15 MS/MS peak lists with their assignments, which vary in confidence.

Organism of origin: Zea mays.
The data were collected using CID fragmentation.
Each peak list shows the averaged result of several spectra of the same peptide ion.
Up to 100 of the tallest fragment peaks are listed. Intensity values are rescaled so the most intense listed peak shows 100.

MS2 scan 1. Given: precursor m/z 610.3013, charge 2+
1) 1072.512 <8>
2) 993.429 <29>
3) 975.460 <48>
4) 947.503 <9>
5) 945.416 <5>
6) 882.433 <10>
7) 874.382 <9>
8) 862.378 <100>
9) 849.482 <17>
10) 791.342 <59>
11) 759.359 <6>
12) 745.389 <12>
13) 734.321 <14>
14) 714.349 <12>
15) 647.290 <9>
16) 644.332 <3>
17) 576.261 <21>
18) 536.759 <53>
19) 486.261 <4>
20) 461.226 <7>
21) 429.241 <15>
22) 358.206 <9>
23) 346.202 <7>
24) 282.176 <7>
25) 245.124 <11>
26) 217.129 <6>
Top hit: FPIAGSADDAQK
P(correct): 99%
Calculated mass: 1218.5881 Da
Peak annotations: y3 (346.202), y4 (461.226), y6 (647.290), y7 (734.321), y8 (791.342), y9 (862.378), y10 (975.460), y11 (1072.512), y11++ (536.759), b2 (245.124), b3 (358.206), b4 (429.241), b5 (486.261), b7 (644.332), b8 (759.359), b9 (874.382), b10 (945.416), a2 (217.129), int. PIA (282.176)

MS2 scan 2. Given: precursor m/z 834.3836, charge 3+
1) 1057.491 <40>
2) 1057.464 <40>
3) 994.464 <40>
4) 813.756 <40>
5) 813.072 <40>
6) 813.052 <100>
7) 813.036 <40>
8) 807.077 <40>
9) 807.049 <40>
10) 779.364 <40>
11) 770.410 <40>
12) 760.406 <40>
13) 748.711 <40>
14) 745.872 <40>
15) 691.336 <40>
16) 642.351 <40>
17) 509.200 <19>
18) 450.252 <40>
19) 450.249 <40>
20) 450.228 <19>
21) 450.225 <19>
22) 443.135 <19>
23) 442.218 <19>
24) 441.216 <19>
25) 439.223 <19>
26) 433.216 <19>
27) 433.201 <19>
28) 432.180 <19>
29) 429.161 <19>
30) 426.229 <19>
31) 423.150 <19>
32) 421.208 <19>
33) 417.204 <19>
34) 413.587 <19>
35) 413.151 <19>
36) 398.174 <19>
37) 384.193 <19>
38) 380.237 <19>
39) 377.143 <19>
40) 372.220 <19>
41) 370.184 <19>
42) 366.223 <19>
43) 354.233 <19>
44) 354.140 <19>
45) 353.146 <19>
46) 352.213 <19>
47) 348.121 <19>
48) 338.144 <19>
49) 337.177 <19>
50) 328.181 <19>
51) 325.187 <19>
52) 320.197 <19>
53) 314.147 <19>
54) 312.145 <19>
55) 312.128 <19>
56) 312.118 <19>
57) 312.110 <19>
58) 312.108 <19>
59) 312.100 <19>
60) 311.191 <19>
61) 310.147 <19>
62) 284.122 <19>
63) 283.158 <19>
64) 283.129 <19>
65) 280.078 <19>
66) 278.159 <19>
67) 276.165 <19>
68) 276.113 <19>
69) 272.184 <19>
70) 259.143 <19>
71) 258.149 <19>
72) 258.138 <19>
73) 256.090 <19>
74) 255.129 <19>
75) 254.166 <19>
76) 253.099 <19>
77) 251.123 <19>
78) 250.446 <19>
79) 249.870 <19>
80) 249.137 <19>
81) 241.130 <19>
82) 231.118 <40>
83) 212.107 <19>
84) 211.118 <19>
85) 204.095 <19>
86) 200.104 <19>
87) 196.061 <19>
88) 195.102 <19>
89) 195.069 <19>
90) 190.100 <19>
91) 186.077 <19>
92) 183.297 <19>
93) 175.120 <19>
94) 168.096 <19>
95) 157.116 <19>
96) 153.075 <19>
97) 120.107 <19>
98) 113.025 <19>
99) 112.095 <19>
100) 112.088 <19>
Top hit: EEAEREIAEYRAQM[+15.9949]EAEFQR
P(correct): 60%
Peak annotations: y1 (175.120), y3 (450.249), y6 (779.364), b9 (1057.491), y3-NH3 (433.216), b3-H2O (312.118), p-CH4SO+++ (813.052), Imm-R-NH3 (112.088)

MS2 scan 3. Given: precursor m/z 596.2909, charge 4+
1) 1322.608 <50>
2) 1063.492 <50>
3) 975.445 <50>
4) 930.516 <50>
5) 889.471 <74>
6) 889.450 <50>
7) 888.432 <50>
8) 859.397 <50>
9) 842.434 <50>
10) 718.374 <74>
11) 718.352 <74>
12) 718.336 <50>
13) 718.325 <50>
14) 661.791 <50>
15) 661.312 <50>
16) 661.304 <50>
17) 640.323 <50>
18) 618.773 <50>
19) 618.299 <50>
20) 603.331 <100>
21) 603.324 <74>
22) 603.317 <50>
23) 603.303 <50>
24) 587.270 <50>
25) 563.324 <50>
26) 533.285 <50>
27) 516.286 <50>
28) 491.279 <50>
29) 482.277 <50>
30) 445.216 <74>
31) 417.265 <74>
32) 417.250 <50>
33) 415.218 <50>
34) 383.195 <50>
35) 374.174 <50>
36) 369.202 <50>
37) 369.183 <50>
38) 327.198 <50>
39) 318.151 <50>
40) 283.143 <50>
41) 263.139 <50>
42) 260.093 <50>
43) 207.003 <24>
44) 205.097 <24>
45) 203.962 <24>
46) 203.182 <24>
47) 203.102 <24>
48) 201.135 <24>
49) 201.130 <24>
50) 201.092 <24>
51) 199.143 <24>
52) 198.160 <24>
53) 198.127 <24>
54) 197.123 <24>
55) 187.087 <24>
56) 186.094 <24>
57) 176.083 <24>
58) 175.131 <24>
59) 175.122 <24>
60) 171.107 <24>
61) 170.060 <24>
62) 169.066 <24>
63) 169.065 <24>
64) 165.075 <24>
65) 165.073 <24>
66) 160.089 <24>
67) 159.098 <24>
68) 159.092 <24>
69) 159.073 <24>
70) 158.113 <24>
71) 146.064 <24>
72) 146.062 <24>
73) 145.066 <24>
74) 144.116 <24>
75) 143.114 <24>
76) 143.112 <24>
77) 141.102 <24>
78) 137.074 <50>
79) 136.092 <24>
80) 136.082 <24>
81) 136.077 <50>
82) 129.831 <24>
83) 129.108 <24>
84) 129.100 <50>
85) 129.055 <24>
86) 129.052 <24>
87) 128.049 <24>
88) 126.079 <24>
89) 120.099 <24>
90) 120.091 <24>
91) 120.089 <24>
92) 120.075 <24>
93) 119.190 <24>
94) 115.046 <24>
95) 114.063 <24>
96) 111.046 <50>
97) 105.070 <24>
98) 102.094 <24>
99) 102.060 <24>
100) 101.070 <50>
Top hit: EAYVVTVEGLSGDSSGLDADGGKR
P(correct): 90%
Calculated mass: 2381.1347 Da
Peak annotations: y1 (175.122), y4 (417.250), y6 (603.324), y7 (718.352), y9 (888.432), y14++ (661.304), b2 (201.092), b4-H2O (445.216), Imm-Y (136.077), y9 isotope (889.450)

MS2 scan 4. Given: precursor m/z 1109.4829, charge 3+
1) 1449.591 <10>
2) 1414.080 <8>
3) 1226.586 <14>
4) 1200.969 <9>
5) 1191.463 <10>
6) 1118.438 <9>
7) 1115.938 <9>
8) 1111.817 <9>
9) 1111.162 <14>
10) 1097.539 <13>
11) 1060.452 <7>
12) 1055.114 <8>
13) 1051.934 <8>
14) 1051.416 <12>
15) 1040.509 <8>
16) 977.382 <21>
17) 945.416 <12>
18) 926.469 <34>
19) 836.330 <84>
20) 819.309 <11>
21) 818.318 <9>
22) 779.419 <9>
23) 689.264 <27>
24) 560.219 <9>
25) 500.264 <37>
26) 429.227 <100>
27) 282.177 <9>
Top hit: ESQSQEFPEESESSSADVFEGNPTEVAPALE
P(correct): 90%
Calculated mass: 3325.4270 Da
Peak annotations: y4 (429.227), y5 (500.264), y9 (926.469), y10 (1040.509), y11 (1097.539), b5 (560.219), b6 (689.264), b7 (836.330), b10 (1191.463), b7-H2O (818.318), b7-NH3 (819.309), int. PAL (282.177)

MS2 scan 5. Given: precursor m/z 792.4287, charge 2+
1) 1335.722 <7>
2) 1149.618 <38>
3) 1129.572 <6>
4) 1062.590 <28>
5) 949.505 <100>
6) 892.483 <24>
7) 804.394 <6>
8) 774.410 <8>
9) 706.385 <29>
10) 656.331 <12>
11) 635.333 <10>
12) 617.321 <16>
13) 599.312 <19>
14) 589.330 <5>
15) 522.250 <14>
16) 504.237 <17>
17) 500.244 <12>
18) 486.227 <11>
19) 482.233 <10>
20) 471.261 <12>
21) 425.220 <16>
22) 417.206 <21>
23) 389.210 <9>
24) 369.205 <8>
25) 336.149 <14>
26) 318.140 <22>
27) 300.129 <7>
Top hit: FTSVSIGVSPAIMFK
P(correct): 99%
Calculated mass: 1582.8429 Da
Peak annotations: y3 (425.220), y6 (706.385), y8 (892.483), y9 (949.505), y10 (1062.590), y11 (1149.618), y13 (1335.722), b3 (336.149), b5 (522.250), b6 (635.333), b3-H2O (318.140), b4-H2O (417.206), b5-H2O (504.237), b6-H2O (617.321), int. SPAI (369.205)

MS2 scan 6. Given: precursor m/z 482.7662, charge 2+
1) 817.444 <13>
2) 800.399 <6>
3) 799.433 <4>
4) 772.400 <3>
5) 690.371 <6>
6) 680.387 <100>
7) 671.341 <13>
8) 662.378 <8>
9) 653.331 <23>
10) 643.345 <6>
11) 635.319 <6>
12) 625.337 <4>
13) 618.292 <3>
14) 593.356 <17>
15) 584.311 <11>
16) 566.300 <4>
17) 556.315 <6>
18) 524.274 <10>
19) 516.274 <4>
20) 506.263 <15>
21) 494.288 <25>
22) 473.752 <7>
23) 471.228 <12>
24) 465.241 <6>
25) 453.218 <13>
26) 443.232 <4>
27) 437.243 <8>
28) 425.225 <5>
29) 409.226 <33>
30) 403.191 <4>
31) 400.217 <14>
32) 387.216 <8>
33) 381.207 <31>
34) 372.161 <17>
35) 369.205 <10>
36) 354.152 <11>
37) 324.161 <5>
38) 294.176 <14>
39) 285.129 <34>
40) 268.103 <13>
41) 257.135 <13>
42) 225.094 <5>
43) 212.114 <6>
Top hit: FHSVISFK
P(correct): 99%
Calculated mass: 963.5178 Da
Peak annotations: y2 (294.176), y3 (381.207), y4 (494.288), y5 (593.356), y6 (680.387), y7 (817.444), y7++ (409.226), b2 (285.129), b3 (372.161), b4 (471.228), b5 (584.311), b6 (671.341), y6-H2O (662.378), y7-H2O (799.433), y7-H2O++ (400.217), b3-H2O (354.152), b4-H2O (453.218), b5-H2O (566.300), b6-H2O (653.331), b7-H2O (800.399), a2 (257.135), a4 (443.232), a5 (556.315), a6 (643.345), p-H2O++ (473.752), int. HS (225.094), int. HSV (324.161), int. SVIS (387.216), int. HSVI (437.243)

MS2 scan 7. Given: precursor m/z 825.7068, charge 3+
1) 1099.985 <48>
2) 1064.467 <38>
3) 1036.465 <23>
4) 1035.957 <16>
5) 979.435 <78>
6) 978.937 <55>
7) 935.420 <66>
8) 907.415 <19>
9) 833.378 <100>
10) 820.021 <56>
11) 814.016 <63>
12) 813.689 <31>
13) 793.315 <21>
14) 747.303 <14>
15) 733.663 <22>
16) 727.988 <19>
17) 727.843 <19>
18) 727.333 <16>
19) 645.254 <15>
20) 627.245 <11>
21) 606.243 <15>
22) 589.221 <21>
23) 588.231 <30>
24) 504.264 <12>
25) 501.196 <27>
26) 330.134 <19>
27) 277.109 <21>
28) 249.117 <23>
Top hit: EFAGNSGFPDAGHDDQNIVEIDK
P(correct): 90%
Calculated mass: 2474.0986 Da
Peak annotations: y4 (504.264), y13++ (727.333), y15++ (833.378), y17++ (935.420), y18++ (978.937), y19++ (1035.957), y20++ (1064.467), y21++ (1099.985), y21+++ (733.663), b6 (606.243), b6-H2O (588.231), b6-NH3 (589.221), b7-H2O (645.254), a2 (249.117), p-NH3+++ (820.021), int. AGNS (330.134), y13++ isotope (727.843), y18++ isotope (979.435), y19++ isotope (1036.465)

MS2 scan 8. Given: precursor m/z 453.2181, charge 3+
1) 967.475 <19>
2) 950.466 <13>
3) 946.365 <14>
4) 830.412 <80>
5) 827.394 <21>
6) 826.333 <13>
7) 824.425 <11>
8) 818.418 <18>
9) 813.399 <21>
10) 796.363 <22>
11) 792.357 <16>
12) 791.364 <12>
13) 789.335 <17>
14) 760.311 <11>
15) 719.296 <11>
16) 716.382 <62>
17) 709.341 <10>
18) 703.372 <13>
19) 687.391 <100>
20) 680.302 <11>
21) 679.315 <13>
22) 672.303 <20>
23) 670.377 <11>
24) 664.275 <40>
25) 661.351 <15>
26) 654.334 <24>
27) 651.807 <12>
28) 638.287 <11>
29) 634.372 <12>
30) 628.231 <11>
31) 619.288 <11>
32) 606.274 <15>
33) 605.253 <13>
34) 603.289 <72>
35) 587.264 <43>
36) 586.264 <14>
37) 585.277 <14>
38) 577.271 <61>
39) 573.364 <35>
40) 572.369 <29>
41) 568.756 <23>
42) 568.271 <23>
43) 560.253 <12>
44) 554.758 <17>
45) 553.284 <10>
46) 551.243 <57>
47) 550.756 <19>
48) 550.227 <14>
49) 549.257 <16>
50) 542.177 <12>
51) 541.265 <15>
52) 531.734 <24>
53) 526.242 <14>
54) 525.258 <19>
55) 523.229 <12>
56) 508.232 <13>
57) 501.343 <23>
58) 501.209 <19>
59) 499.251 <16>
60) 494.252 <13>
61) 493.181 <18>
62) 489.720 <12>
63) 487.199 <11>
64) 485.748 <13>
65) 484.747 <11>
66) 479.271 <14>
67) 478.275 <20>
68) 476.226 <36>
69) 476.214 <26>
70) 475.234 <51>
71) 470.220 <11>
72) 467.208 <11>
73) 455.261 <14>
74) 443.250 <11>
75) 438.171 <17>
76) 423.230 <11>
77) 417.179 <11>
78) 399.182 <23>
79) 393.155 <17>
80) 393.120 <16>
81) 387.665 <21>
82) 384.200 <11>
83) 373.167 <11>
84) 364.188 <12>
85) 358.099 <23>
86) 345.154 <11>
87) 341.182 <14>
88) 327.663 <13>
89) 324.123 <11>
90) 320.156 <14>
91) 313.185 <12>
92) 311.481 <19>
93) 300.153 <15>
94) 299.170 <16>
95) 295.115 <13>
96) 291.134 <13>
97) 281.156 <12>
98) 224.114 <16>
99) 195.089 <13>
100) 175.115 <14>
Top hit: GFGEHNLQNWR
P(correct): 99%
Calculated mass: 1356.6323 Da
Peak annotations: y1 (175.115), y3 (475.234), y4 (603.289), y5 (716.382), y6 (830.412), y7 (967.475), y9++ (577.271), y4-H2O (585.277), y4-NH3 (586.264), y6-NH3 (813.399), y9-H2O++ (568.271), y9-NH3++ (568.756), p++ (679.315), int. GEH (324.123), int. GEHN (438.171)

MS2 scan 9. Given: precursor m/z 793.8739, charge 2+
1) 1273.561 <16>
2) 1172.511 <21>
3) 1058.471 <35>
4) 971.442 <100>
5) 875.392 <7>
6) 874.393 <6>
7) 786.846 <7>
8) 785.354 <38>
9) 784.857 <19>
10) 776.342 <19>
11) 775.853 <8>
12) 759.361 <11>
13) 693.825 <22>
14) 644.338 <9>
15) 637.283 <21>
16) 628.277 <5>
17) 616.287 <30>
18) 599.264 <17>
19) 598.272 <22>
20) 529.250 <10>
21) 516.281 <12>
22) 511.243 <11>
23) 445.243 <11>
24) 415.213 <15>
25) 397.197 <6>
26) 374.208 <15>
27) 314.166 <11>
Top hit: EALTNSPDDQAAAQR
P(correct): 99%
Calculated mass: 1585.7332 Da
Peak annotations: y3 (374.208), y4 (445.243), y5 (516.281), y6 (644.338), y7 (759.361), y8 (874.393), y9 (971.442), y10 (1058.471), y11 (1172.511), y12 (1273.561), y12++ (637.283), y13++ (693.825), b3 (314.166), b4 (415.213), b5 (529.250), b6 (616.287), y12-H2O++ (628.277), b4-H2O (397.197), b5-H2O (511.243), b6-H2O (598.272), b6-NH3 (599.264), p-H2O++ (784.857), p-NH3++ (785.354)

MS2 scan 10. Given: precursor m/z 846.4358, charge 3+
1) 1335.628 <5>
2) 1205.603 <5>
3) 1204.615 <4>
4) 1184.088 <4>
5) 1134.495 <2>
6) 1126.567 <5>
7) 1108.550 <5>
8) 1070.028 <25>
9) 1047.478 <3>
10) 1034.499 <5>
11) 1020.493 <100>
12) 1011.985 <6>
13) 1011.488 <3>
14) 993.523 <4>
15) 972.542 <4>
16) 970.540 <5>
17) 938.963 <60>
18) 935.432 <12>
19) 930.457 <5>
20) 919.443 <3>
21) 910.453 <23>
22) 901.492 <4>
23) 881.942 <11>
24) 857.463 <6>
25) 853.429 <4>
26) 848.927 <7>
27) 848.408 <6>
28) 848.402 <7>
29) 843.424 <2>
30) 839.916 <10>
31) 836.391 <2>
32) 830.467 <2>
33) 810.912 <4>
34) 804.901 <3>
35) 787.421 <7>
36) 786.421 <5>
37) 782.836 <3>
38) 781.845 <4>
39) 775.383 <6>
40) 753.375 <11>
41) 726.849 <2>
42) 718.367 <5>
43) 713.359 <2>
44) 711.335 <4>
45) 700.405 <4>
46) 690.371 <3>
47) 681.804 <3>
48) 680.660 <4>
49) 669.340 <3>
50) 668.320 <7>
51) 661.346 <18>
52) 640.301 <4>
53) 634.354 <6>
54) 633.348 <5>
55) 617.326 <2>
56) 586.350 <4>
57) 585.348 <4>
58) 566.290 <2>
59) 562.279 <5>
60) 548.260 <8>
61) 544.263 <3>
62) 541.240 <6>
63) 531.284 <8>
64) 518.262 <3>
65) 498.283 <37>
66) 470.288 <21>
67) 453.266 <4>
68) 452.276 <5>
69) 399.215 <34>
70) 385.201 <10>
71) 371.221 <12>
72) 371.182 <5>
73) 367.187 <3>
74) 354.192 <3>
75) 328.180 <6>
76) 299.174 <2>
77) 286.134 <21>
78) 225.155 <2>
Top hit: GIDLVYGGGSIGLMGLVSHAVHDGGR
P(correct): 99%
Calculated mass: 2536.2856 Da
Peak annotations: y5 (541.240), y6 (640.301), y7 (711.335), y8 (848.408), y9 (935.432), y10 (1034.499), y12 (1204.615), y13 (1335.628), y13++ (668.320), y15++ (753.375), y17++ (853.429), y18++ (881.942), y19++ (910.453), y20++ (938.963), y21++ (1020.493), y22++ (1070.028), y23++ (1126.567), y24++ (1184.088), b3 (286.134), b4 (399.215), b5 (498.283), b6 (661.346), b7 (718.367), b8 (775.383), b10 (919.443), y20-NH3++ (930.457), y21-H2O++ (1011.488), y21-NH3++ (1011.985), a4 (371.221), a5 (470.288), a6 (633.348), a7 (690.371), int. DLV (328.180), y12 isotope (1205.603)

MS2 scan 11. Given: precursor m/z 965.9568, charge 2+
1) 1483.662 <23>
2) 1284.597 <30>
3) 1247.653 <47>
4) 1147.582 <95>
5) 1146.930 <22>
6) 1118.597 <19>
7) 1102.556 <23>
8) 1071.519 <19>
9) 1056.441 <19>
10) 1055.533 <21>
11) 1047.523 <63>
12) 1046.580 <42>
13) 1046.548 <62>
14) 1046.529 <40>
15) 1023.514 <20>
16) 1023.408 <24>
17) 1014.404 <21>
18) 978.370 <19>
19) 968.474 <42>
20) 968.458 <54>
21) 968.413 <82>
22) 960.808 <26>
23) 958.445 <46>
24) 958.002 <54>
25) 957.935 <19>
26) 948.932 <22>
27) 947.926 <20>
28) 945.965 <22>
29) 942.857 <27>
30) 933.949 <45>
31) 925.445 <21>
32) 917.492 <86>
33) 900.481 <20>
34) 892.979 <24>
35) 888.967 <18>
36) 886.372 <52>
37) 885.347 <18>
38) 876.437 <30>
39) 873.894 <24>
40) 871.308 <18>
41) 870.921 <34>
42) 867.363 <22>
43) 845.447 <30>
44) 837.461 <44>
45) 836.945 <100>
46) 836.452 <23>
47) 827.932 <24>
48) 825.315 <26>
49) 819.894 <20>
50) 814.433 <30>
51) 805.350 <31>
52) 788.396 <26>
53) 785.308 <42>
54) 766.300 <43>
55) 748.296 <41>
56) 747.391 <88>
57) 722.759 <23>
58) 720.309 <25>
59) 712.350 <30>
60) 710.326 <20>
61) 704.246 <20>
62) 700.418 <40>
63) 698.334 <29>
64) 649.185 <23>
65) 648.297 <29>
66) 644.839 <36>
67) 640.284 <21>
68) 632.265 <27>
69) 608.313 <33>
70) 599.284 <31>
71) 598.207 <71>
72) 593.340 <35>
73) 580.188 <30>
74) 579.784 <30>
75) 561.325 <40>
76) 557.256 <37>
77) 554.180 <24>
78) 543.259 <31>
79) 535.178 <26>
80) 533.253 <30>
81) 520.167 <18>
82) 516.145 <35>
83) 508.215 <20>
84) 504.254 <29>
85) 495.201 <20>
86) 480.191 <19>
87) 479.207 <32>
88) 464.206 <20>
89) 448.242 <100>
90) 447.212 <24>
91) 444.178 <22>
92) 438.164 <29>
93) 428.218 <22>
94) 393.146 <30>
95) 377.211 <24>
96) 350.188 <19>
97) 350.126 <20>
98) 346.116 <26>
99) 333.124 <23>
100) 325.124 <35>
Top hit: EYGM[+15.9949]TSVTEGIDAIATTR
P(correct): 99%
Calculated mass: 1929.8990 Da
Peak annotations: y3 (377.211), y4 (448.242), y5 (561.325), y7 (747.391), y9 (917.492), y10 (1046.548), y11 (1147.582), y16++ (819.894), b3 (350.126), b5 (598.207), b8 (885.347), b9 (1014.404), b14 (1483.662), y9-NH3 (900.481), b5-H2O (580.188), b7-CH4SO (720.309), b7-H2O (766.300), b8-H2O (867.363), p-CH4SO++ (933.949)

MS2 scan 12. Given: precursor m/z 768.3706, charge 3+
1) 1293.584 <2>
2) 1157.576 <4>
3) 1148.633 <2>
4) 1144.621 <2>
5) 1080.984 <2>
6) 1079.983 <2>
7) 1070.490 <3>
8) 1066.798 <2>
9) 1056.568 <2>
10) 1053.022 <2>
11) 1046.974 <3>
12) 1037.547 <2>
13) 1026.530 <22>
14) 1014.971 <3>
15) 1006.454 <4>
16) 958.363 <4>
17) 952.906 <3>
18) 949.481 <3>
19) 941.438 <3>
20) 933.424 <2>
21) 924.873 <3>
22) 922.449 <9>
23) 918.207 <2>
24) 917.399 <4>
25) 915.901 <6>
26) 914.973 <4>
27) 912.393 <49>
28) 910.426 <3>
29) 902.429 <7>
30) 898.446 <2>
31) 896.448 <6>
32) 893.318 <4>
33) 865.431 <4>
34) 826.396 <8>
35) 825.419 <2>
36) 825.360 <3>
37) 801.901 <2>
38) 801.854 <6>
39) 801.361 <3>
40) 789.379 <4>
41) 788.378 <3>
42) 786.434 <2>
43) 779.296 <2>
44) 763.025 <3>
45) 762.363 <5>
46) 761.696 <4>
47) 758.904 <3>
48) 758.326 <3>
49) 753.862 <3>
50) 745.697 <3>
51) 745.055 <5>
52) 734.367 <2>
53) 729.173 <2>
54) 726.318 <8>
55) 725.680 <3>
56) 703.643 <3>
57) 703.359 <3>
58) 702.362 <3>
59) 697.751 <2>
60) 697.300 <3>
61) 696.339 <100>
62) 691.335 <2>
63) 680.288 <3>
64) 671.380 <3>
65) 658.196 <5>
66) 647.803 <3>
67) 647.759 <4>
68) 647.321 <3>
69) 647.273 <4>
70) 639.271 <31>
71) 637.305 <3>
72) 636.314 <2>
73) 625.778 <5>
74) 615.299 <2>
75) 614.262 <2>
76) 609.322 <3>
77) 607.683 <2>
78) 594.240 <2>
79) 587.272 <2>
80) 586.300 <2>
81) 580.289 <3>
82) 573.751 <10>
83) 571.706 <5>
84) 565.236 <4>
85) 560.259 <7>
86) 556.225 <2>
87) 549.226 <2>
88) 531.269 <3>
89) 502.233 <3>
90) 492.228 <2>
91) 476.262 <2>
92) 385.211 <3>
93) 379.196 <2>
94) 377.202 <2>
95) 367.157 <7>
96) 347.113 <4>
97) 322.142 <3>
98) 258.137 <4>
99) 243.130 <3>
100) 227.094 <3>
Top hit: EVRDPEADPHMPNLPEVTEK
P(correct): 99%
Calculated mass: 2302.0900 Da
Peak annotations: y3 (377.202), y4 (476.262), y6 (702.362), y9 (1026.530), y10 (1157.576), y11++ (647.803), y12++ (696.339), y13++ (753.862), y14++ (789.379), y16++ (902.429), b3 (385.211), b6 (726.318), b8 (912.393), b10++ (573.751), b11++ (639.271), b14++ (801.361), y2-H2O (258.137), y5-H2O (587.272), b10-NH3++ (565.236), b19-NH3++ (1070.490), p-H2O+++ (762.363), int. PEADPH (647.273)

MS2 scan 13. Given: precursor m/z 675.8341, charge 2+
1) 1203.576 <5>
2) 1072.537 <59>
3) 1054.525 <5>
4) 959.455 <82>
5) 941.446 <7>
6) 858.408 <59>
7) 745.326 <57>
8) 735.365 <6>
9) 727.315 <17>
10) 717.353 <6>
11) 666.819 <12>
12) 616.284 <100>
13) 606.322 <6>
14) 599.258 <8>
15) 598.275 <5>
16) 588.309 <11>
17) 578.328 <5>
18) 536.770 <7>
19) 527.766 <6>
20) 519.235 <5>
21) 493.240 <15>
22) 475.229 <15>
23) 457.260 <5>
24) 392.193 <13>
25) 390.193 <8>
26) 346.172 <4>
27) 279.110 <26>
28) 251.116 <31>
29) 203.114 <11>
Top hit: FMLTLEPENEK
P(correct): 99%
Calculated mass: 1349.6537 Da
Peak annotations: y3 (390.193), y4 (519.235), y5 (616.284), y6 (745.326), y7 (858.408), y8 (959.455), y9 (1072.537), y9++ (536.770), y10 (1203.576), b2 (279.110), b3 (392.193), b4 (493.240), b5 (606.322), b6 (735.365), y5-H2O (598.275), y5-NH3 (599.258), y6-H2O (727.315), y8-H2O (941.446), y9-H2O (1054.525), y9-H2O++ (527.766), b4-H2O (475.229), b5-H2O (588.309), b6-H2O (717.353), a2 (251.116), a5 (578.328), p-H2O++ (666.819), int. MLT (346.172), int. LTLE (457.260)

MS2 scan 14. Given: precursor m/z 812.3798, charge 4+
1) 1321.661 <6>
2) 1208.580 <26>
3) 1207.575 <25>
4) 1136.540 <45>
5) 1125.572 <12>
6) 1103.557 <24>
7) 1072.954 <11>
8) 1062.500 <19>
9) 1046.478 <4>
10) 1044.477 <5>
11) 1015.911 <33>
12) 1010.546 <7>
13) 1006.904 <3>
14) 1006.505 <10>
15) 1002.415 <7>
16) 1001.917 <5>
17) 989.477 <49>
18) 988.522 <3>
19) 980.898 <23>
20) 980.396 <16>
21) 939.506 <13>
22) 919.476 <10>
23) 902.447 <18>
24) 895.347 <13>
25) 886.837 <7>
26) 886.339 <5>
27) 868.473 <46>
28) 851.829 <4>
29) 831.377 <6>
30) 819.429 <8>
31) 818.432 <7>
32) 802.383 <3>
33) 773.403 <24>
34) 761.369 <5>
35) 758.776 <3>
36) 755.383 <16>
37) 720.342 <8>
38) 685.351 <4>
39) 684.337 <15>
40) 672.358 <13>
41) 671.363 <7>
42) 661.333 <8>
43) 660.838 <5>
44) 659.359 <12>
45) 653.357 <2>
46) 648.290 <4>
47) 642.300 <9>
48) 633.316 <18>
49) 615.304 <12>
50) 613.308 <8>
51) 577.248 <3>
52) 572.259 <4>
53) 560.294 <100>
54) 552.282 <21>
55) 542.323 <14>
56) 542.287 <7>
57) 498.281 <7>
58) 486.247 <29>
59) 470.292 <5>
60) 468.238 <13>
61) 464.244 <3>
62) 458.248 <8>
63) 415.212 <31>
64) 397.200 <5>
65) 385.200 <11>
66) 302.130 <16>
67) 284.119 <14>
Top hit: GADNFEGQHYHTTDESIGAIPSTFEPAVGAK
P(correct): 90%
Calculated mass: 3245.4901 Da
Peak annotations: y6 (542.323), y7 (671.363), y8 (818.432), y9 (919.476), y10 (1006.505), y11 (1103.557), y11++ (552.282), b15++ (851.829), b16++ (895.347), b18++ (980.396), b19++ (1015.911), y7-H2O (653.357), y9-NH3 (902.447), y10-NH3 (989.477), b16-H2O++ (886.339), b16-NH3++ (886.837), b19-H2O++ (1006.904), int. EPAV (397.200), b18++ isotope (980.898)

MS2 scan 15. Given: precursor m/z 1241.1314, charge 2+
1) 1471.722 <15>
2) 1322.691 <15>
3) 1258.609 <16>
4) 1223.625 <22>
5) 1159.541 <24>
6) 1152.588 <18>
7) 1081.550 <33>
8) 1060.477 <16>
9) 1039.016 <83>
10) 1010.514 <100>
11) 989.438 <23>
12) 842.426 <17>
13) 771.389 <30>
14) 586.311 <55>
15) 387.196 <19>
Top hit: FASVPC[+57.0215]GGGGVAVVAAAPAAGGAPAAEAK
P(correct): 90%
Calculated mass: 2480.2482 Da
Peak annotations: y6 (586.311), y9 (771.389), y10 (842.426), y12 (1010.514), y13 (1081.550), y14 (1152.588), y15 (1223.625), y16 (1322.691), y25++ (1039.016), b11 (989.438), b12 (1060.477), b13 (1159.541), b14 (1258.609), b17 (1471.722), b4-H2O (387.196)